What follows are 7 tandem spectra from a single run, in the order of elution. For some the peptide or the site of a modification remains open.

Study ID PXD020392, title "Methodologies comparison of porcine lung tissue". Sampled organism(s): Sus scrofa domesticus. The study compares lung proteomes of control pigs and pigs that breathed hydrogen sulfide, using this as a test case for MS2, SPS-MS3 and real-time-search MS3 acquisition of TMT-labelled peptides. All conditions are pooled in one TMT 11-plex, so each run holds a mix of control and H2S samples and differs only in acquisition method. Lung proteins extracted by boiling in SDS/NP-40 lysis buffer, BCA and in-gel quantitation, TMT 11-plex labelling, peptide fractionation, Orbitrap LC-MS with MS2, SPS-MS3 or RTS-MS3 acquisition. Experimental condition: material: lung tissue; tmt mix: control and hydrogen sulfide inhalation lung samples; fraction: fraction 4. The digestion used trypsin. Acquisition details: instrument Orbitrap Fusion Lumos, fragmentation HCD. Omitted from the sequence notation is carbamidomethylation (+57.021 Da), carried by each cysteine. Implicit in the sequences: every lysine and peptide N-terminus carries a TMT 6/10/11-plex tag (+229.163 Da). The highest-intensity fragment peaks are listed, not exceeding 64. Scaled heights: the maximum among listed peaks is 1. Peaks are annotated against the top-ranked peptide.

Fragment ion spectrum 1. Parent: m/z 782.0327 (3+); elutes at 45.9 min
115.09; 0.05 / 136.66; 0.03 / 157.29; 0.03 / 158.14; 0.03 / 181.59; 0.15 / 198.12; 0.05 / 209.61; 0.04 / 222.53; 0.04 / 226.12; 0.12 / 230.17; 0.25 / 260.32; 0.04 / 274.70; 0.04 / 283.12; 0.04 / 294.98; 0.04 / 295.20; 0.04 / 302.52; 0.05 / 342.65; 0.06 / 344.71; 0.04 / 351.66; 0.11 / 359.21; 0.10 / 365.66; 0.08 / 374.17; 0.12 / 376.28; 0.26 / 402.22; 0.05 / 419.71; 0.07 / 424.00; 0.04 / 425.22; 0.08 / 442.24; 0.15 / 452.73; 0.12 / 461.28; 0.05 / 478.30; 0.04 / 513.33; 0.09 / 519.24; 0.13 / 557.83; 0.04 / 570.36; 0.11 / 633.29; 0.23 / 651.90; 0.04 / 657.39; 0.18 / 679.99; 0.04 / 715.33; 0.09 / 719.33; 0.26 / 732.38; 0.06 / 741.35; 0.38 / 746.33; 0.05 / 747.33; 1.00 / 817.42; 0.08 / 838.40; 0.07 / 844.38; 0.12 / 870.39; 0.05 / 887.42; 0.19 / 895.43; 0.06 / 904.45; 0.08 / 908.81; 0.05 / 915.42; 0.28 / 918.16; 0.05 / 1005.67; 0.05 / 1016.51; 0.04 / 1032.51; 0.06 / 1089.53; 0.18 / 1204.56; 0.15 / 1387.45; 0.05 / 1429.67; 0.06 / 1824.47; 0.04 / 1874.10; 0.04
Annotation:
ion	m/z
y1 +K	376.28
y2 +H	513.33
y3 +G	570.36
y4 +S	657.39
y5 +C	817.42
y6 +S	904.45
y6^2+	452.73
y8 +GA	1032.51
y9 +G	1089.53
y10 +N(deam)	1204.56
y12 +PQ	1429.67
y12^2+	715.33
b1 +E	359.21
b2 +C	519.24
b3 +N	633.29
b4 +N	747.33
b5 +P	844.38
b6 +A	915.42
y6-NH3	887.42
a4	719.33
internal-PQ-CO	198.12
internal-PQ	226.12
tag ion	230.17
Ranked matches:
1. ECNNPAPQN(deam)GGASCSGHK (confidence 0.90)
PTMs: deamidation on N9
Molecular formula: C88[13C]8H152N28[15N]2O34S2

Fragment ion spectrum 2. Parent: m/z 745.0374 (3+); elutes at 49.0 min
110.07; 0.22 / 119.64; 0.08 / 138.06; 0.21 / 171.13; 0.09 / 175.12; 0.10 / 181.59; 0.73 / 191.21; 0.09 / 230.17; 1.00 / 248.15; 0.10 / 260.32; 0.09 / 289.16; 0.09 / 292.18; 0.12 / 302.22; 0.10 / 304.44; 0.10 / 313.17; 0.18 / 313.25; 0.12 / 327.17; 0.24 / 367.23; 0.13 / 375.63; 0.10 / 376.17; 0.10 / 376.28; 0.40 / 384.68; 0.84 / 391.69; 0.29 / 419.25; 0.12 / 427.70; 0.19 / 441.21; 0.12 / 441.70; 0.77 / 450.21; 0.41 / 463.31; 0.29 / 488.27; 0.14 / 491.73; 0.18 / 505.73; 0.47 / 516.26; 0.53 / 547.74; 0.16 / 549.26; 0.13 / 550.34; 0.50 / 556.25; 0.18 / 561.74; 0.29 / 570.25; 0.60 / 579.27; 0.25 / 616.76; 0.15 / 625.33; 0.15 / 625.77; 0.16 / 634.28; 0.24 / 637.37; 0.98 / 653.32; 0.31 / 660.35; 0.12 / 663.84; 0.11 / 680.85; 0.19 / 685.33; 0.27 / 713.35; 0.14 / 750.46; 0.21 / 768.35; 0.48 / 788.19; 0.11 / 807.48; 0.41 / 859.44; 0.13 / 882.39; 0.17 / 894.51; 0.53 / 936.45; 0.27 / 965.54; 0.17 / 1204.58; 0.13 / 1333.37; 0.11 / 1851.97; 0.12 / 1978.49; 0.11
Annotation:
ion	m/z
y1 +K	376.28
y2 +S	463.31
y3 +S	550.34
y4 +S	637.37
y5 +I	750.46
y6 +G	807.48
y7 +S	894.51
y8 +A	965.54
b3 +DGN	516.26
b4 +H	653.32
b4^2+	327.17
b5 +D	768.35
b5^2+	384.68
b6 +N	882.39
b6^2+	441.70
b7^2+ +Q	505.73
b8^2+ +E	570.25
b9^2+ +Q	634.28
b5-NH3^2+	376.17
b8-NH3^2+	561.74
b9-NH3^2+	625.77
a3	488.27
a4	625.33
H immonium	110.07
tag ion	230.17
Ranked matches:
1. DGNHDNQEQASGISSSK via the M+1 peak (confidence 0.99)
PTMs: only the fixed ones
Molecular formula: C84[13C]8H148N26[15N]2O36

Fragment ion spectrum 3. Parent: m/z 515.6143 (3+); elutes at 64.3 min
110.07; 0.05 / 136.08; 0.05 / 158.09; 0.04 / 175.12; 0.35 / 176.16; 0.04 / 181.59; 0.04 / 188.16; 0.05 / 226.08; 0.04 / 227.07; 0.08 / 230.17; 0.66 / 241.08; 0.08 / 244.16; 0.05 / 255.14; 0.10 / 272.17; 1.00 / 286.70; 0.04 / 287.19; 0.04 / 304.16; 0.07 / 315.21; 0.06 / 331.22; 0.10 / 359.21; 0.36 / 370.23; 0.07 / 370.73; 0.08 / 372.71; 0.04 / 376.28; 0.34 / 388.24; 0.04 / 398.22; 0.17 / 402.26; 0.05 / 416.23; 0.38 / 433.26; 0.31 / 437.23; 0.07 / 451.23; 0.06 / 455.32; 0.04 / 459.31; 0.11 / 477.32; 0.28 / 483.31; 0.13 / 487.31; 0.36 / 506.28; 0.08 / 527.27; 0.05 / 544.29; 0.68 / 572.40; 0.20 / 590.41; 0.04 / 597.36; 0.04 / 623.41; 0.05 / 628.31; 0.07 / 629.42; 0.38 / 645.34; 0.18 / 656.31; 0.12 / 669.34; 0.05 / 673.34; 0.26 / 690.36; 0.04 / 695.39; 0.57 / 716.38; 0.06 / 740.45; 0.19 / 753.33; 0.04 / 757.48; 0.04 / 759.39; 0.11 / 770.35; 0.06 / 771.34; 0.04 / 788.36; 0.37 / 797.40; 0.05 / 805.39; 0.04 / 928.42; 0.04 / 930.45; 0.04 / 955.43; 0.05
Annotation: no ion series assigned
Ranked matches: no confident match

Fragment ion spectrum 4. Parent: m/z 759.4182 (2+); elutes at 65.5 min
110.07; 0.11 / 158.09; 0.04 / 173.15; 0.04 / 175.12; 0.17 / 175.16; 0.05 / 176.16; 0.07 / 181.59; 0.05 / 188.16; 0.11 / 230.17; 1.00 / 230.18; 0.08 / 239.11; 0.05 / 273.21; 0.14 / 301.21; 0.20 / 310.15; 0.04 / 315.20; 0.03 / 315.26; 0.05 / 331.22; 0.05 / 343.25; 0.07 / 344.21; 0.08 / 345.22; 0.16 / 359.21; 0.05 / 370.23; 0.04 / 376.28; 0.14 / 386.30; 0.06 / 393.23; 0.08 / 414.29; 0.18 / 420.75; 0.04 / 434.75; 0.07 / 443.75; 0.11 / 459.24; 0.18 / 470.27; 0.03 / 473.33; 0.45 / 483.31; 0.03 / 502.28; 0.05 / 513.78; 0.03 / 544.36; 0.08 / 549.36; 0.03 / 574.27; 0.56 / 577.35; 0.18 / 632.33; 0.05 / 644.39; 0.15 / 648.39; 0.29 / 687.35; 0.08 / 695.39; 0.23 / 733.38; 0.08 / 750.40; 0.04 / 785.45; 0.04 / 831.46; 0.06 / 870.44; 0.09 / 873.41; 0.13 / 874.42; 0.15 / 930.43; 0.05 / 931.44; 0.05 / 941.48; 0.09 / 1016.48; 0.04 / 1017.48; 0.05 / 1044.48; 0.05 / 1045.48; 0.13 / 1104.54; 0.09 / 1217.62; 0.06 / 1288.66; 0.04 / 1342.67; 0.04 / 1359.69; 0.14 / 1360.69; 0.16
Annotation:
ion	m/z
y1 +R	175.12
y3 +GL	345.22
y6 +ASE	632.33
y7 +T	733.38
y8 +H	870.44
y9 +A	941.48
y10 +Y	1104.54
y11 +I	1217.62
b1 +A	301.21
b2 +I	414.29
b3 +Y	577.35
b4 +A	648.39
b5 +H	785.45
b6^2+ +T	443.75
y1-NH3	158.09
b6-H2O^2+	434.75
b7-H2O^2+	470.27
b8-H2O^2+	513.78
a1	273.21
a2	386.30
a3	549.36
p-H2O^2+	750.40
internal-AHT	310.15
H immonium	110.07
tag ion	230.17
Ranked matches:
1. AIYAHTASEGLR (confidence 0.99)
PTMs: only the fixed ones
Molecular formula: C64[13C]4H109N18[15N]O20
Specificity: one end was not made by the enzyme

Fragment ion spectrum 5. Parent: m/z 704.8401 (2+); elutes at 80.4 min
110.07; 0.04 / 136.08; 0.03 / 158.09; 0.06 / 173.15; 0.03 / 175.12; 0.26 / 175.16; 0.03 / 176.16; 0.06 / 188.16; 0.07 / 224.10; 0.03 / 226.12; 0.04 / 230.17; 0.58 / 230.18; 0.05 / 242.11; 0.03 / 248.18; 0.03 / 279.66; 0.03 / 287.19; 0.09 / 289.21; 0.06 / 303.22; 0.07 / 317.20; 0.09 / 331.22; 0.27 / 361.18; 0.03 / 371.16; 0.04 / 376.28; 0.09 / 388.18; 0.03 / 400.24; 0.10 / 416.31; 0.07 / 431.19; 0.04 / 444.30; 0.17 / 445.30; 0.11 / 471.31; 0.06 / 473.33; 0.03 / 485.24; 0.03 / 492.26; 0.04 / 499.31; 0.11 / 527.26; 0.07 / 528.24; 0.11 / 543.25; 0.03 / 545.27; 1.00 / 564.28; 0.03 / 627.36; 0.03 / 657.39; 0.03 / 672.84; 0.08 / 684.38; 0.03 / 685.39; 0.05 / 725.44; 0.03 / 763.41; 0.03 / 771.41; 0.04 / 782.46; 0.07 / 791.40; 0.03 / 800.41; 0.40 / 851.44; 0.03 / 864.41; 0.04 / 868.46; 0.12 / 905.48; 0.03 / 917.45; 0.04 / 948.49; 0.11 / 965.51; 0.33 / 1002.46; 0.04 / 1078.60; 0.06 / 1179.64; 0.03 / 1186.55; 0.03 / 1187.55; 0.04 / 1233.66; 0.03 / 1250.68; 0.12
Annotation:
ion	m/z
y1 +R	175.12
y3 +GE	361.18
y5 +PS	545.27
b1 +S	317.20
b5	864.41
y1-NH3	158.09
y4-NH3	431.19
y5-H2O	527.26
y5-NH3	528.24
b2-CH4SO	400.24
b3-CH4SO	499.31
b4-CH4SO	685.39
b5-CH4SO	800.41
a1	289.21
p-CH4SO^2+	672.84
internal-PSG-H2O	224.10
internal-PSG	242.11
internal-PSGE	371.16
tag ion	230.17
Ranked matches:
1. SM(ox)VWDPSGER (confidence 0.50)

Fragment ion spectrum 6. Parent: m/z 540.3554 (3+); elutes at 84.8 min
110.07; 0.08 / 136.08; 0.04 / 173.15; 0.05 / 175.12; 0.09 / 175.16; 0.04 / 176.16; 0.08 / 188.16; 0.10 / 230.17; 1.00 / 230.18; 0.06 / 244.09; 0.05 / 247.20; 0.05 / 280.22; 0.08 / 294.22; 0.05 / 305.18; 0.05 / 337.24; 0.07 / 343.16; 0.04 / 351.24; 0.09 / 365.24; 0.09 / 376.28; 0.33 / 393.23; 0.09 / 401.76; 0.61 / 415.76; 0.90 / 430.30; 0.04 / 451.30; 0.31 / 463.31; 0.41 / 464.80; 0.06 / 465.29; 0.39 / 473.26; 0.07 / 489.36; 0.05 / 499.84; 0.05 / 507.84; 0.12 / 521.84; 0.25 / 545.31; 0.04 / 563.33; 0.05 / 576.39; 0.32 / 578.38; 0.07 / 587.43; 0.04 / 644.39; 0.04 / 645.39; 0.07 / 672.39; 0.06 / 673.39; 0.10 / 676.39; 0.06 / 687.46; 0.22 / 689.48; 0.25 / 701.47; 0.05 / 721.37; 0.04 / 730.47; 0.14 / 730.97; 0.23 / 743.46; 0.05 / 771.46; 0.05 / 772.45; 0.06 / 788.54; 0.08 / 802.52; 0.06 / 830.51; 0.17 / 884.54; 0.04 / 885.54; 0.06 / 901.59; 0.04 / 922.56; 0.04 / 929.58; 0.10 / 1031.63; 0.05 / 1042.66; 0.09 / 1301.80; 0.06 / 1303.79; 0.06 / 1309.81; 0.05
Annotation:
ion	m/z
y1 +K	376.28
y2 +S	463.31
y3 +L	576.39
y4 +L	689.48
y5 +V	788.54
y7 +NE	1031.63
b1 +K	587.43
b1^2+	294.22
b2 +N	701.47
b2^2+	351.24
b3 +E	830.51
b3^2+	415.76
b4 +V	929.58
b4^2+	465.29
b5 +L	1042.66
b5^2+	521.84
b6^2+ +L	578.38
a3	802.52
a4	901.59
internal-NE	244.09
internal-NEV	343.16
tag ion	230.17
Ranked matches:
1. KNEVLLSK via the M+1 peak (confidence 0.99)
PTMs: only the fixed ones
Molecular formula: C65[13C]12H135N14[15N]3O19

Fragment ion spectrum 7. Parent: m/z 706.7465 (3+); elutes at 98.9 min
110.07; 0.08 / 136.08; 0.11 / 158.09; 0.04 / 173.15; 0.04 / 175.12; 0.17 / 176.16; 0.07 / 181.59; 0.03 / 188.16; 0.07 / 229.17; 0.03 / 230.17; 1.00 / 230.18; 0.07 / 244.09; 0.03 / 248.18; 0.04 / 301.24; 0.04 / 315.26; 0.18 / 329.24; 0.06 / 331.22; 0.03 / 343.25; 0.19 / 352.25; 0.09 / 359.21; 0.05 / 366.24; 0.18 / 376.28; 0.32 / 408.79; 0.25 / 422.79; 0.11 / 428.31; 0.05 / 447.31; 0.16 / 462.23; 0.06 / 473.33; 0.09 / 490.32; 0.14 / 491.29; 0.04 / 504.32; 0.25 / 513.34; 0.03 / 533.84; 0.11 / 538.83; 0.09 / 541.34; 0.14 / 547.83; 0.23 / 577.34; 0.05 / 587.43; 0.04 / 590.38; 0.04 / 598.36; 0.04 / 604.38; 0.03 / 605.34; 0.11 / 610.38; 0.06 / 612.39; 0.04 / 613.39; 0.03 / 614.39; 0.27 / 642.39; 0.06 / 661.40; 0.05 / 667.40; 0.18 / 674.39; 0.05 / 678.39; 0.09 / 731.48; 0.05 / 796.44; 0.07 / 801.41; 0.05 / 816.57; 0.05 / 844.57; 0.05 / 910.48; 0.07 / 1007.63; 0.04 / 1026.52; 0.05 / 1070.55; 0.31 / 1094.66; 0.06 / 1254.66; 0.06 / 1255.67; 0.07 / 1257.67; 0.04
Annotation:
ion	m/z
y1 +K	376.28
y2 +A	447.31
y3 +Y	610.38
y4 +G	667.40
y5 +E	796.44
y6 +N	910.48
b1 +K	587.43
b3 +GS	731.48
b3^2+	366.24
b4 +I	844.57
b4^2+	422.79
b5 +Y	1007.63
b5^2+	504.32
b6 +S	1094.66
b6^2+	547.83
b7^2+ +I	604.38
b8^2+ +N	661.40
b6-H2O^2+	538.83
a4	816.57
Y immonium	136.08
tag ion	230.17
Ranked matches:
1. KGSIYSINEGYAK via the M+1 peak (confidence 0.99)
PTMs: only the fixed ones
Molecular formula: C88[13C]12H160N19[15N]3O27